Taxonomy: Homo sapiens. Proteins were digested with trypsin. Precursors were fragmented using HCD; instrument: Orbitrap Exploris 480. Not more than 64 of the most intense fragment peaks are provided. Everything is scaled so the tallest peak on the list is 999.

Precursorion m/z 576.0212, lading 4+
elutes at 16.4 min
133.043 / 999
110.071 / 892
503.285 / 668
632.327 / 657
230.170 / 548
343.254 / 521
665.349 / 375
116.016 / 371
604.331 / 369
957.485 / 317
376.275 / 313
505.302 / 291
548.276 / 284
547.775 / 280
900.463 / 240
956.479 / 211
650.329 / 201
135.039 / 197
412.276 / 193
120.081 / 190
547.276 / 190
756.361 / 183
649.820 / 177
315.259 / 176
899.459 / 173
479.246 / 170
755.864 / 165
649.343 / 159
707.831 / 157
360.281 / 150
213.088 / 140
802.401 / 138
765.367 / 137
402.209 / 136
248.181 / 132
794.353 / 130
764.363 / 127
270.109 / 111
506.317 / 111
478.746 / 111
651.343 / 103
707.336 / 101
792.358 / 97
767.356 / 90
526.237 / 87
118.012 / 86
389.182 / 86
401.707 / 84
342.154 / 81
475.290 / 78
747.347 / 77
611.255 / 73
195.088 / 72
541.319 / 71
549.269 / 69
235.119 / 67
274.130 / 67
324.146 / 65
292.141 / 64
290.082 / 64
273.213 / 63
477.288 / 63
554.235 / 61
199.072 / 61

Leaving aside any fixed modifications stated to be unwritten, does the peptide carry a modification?
Yes, list a TMT 6/10/11-plex tag on the N-terminus, carbamidomethylation on C2, carbamidomethylation on C4, carbamidomethylation on C13 and a TMT 6/10/11-plex tag on K15.

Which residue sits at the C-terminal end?
Lysine [K].

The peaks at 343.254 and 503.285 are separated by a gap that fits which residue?
Spacing 160.031 -> cysteine (C) with carbamidomethylation, residue mass 160.031.

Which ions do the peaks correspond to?
376.275 [y1+], 665.349 [y3+], 802.401 [y4+], 401.707 [y4++], 899.459 [y5+], 956.479 [y6+], 478.746 [y6++], 547.276 [y7++], 343.254 [b1+], 503.285 [b2+], 632.327 [b3+], 792.358 [b4+], 315.259 [a1+], 475.290 [a2+], 604.331 [a3+], 764.363 [a4+], 195.088 [internal HG], 213.088 [internal PD], 235.119 [internal PH], 270.109 [internal PDG], 290.082 [internal C[+57.0215]E], 292.141 [internal HGP], 342.154 [internal GFH], 554.235 [internal PDGFH], 611.255 [internal PDGFHG], 110.071 [immonium H], 120.081 [immonium F], 133.043 [immonium C(cam)], 230.170 [cleaved tag]

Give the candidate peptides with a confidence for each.
  [+229.1629]-IC[+57.0215]EC[+57.0215]PDGFHGPHC[+57.0215]EK[+229.1629] | secure, 99%

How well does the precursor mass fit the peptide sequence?
Taking 576.0208 as the calculated m/z, the error equals +0.6 ppm.

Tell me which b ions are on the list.
b1, b2, b3 and b4.

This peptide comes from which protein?
Wnt inhibitory factor 1 (WIF1, Q9Y5W5), residues 197 to 211.

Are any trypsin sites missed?
None present.